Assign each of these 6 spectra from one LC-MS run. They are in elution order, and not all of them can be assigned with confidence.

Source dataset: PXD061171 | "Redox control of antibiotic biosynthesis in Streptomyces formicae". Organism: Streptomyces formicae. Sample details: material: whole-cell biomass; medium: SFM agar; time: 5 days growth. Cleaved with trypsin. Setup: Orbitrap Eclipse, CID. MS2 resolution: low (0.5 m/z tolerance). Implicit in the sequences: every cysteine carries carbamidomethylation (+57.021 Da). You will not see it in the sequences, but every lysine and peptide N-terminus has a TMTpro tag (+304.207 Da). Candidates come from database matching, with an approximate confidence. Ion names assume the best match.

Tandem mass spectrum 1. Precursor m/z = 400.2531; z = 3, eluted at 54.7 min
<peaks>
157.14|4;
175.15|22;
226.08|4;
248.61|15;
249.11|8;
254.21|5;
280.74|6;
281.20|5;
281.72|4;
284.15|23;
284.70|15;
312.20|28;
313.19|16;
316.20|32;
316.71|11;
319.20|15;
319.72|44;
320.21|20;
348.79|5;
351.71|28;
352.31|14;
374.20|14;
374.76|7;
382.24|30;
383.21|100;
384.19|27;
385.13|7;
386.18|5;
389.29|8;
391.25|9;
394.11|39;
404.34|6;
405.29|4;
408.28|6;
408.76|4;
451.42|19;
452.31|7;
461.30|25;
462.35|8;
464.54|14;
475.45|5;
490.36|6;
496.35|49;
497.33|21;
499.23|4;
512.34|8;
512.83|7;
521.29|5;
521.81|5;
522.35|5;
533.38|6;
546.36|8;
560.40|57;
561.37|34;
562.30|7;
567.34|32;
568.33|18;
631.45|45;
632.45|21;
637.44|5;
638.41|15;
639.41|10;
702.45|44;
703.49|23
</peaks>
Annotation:
| m/z | ion |
|---|---|
| 175.15 | y1 +R |
| 312.20 | y2 +H |
| 383.21 | y3 +A |
| 496.35 | y4 +L |
| 248.61 | y4^2+ |
| 567.34 | y5 +A |
| 284.15 | y5^2+ |
| 638.41 | y6 +A |
| 319.72 | y6^2+ |
| 404.34 | b1 +V |
| 461.30 | b2 +G |
| 560.40 | b3 +V |
| 631.45 | b4 +A |
| 316.20 | b4^2+ |
| 702.45 | b5 +A |
| 351.71 | b5^2+ |
| 408.28 | b6^2+ +L |
| 512.34 | b8^2+ +AH |
| 394.11 | precursor-H2O^3+ |
| 384.19 | y3 M+1 |
| 462.35 | b2 M+1 |
| 497.33 | y4 M+1 |
| 632.45 | b4 M+1 |
| 703.49 | b5 M+1 |
Assignment: VGVAALAHR at M+1
Certainty: 99%
Modifications: only the fixed ones
Explained intensity: 65%
Cleavages seen: 8 of 8

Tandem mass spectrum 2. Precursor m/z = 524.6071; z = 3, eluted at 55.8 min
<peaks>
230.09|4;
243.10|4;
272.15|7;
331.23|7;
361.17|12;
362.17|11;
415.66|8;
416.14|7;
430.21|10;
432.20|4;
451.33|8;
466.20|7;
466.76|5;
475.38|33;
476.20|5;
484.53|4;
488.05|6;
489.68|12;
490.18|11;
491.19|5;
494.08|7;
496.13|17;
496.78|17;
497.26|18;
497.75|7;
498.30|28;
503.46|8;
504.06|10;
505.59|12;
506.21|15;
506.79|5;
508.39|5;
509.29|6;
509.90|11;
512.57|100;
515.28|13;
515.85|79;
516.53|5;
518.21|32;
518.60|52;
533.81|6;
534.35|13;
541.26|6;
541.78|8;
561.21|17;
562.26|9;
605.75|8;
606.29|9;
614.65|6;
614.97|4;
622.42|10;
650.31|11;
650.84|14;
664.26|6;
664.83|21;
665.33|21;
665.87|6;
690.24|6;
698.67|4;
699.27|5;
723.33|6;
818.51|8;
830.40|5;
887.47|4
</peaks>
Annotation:
| m/z | ion |
|---|---|
| 361.17 | y3 +GER |
| 490.18 | y4 +E |
| 561.21 | y5 +A |
| 690.24 | y6 +E |
| 622.42 | b3 +VAF |
| 723.33 | b4 +T |
| 541.78 | b8^2+ |
| 606.29 | b9^2+ +E |
| 496.78 | b7-H2O^2+ |
| 475.38 | y9^2+ or b2 |
| 518.60 | precursor-H2O^3+ |
Assignment: VAFTGTEAEGER at M+1
Certainty: 99%
Modifications: only the fixed ones
Explained intensity: 22%
Cleavages seen: 6 of 11

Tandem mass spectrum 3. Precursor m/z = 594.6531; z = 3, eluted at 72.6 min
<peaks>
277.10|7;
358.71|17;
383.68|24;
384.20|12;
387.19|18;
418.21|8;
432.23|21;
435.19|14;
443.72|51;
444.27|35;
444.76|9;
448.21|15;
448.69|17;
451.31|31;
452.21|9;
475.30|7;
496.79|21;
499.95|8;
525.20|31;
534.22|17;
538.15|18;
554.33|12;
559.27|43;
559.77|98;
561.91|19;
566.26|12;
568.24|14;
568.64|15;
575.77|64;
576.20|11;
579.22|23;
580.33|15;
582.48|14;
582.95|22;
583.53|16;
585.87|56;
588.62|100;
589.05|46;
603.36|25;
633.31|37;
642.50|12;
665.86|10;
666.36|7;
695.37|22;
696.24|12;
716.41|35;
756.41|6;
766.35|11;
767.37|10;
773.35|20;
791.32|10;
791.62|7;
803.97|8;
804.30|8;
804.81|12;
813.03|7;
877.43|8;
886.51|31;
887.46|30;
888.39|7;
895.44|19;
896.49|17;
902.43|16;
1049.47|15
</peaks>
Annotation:
| m/z | ion |
|---|---|
| 886.51 | y8 |
| 443.72 | y8^2+ |
| 525.20 | b2 +GY |
| 582.48 | b3 +G |
| 695.37 | b4 +L |
| 766.35 | b5 +A |
| 895.44 | b6 +E |
| 496.79 | b7^2+ +P |
| 803.97 | b13^2+ |
| 877.43 | b6-H2O |
| 554.33 | a3 or b8^2+ |
| 588.62 | precursor-H2O^3+ |
| 696.24 | b4 M+1 |
Assignment: GYGLAEPDLTDAVR at M+1
Certainty: 60%

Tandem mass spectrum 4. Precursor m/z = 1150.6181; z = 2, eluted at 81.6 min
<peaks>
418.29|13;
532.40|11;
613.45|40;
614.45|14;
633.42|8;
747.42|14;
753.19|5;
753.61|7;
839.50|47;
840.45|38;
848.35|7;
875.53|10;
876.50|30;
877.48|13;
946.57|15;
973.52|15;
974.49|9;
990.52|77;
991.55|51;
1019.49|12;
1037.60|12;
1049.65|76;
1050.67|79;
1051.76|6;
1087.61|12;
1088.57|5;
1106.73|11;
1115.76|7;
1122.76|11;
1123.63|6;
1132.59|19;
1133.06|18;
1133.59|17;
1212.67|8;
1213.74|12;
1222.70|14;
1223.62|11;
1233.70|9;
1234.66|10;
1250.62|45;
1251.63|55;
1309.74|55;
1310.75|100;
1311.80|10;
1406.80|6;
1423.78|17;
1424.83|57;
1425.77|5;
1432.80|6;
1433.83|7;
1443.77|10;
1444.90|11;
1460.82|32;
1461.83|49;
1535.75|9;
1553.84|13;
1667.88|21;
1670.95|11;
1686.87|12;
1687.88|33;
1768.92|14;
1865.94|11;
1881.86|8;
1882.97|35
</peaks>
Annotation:
| m/z | ion |
|---|---|
| 613.45 | y5 |
| 839.50 | y7 +PE |
| 1049.65 | y9 +PL |
| 1212.67 | y10 +Y |
| 1309.74 | y11 +P |
| 1424.83 | y12 +N(+0.98) |
| 1553.84 | y13 +E |
| 1667.88 | y14 +N |
| 1768.92 | y15 +T |
| 1882.97 | y16 +N |
| 418.29 | b1 +L |
| 532.40 | b2 +N |
| 633.42 | b3 +T |
| 747.42 | b4 +N |
| 876.50 | b5 +E |
| 1088.57 | b7 +N(+0.98)P |
| 1251.63 | b8 +Y |
| 1461.83 | b10 +PL |
| 1687.88 | b12 +PE |
| 1406.80 | y12-H2O |
| 1535.75 | y13-H2O |
| 1865.94 | y16-NH3 |
| 973.52 | b6-H2O |
| 1233.70 | b8-H2O |
| 1234.66 | b8-NH3 |
| 1443.77 | b10-H2O |
| 1670.95 | b12-NH3 |
| 1433.83 | a10 |
| 614.45 | y5 M+1 |
| 877.48 | b5 M+1 |
| 1425.77 | y12 M+1 |
Assignment: LNTNEN(+0.98)PYPLPEPLVER
Certainty: 85%
Modifications: deamidation on N6
Error: +8.5 ppm
Explained intensity: 50%
Cleavages seen: 10 of 16

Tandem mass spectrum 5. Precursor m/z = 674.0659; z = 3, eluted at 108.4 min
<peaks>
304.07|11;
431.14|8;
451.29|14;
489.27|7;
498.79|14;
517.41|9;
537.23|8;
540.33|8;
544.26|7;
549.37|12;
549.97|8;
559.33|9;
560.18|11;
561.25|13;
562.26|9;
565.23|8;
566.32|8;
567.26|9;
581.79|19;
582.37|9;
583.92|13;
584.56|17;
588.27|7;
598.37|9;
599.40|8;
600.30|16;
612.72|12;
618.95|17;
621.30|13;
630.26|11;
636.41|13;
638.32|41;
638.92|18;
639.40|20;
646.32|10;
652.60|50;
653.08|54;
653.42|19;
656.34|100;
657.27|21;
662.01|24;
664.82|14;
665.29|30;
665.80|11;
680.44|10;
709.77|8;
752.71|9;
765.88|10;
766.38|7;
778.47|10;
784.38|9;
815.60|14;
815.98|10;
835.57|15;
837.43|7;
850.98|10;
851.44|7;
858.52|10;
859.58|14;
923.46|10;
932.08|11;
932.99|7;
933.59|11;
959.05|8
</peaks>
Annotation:
| m/z | ion |
|---|---|
| 304.07 | y2 +ER |
| 778.47 | y6 |
| 835.57 | y7 +G |
| 549.37 | b8^2+ |
| 621.30 | b10^2+ +SG |
| 752.71 | b12^2+ +FD |
| 858.52 | b14^2+ +LV |
| 540.33 | b8-H2O^2+ |
Assignment: VVGLPLLTSGFDLVER at M+1
Certainty: 55%

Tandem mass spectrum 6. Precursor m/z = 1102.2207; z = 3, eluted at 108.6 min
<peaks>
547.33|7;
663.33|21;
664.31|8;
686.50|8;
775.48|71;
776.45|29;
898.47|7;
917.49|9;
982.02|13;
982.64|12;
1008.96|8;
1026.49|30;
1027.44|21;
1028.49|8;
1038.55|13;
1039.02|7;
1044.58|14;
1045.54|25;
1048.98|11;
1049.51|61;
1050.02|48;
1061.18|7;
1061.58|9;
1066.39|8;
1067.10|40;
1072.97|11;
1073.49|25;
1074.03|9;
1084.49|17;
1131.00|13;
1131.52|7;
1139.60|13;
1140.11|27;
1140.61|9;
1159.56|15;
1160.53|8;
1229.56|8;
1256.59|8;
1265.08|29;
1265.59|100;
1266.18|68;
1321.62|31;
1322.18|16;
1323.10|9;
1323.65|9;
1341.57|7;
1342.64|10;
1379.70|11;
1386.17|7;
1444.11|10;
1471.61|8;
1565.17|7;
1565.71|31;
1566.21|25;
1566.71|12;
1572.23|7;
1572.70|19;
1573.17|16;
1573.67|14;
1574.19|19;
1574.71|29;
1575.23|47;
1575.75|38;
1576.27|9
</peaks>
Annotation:
| m/z | ion |
|---|---|
| 663.33 | y5 |
| 1026.49 | y8 +TFD |
| 1341.57 | y11 +LSD |
| 1008.96 | y14^2+ +LKE |
| 1265.59 | y19^2+ |
| 1444.11 | y22^2+ +ELD |
| 547.33 | b2 +IE |
| 775.48 | b4 +LD |
| 1044.58 | b7 +GPD |
| 1159.56 | b8 +D |
| 917.49 | b11^2+ +ELK |
| 982.02 | b12^2+ +E |
| 1038.55 | b13^2+ +L |
| 1139.60 | b15^2+ +SD |
| 1321.62 | b18^2+ +TFD |
| 1386.17 | b19^2+ +E |
| 1565.71 | b22^2+ +MLD |
| 1072.97 | y15^2+ or b14-H2O^2+ |
| 664.31 | y5 M+1 |
| 776.45 | b4 M+1 |
| 1027.44 | y8 M+1 |
| 1160.53 | b8 M+1 |
Assignment: IELDGPDDELKELSDTFDEMLDR at M+1
Certainty: 99%
Modifications: only the fixed ones
Explained intensity: 38%
Cleavages seen: 13 of 22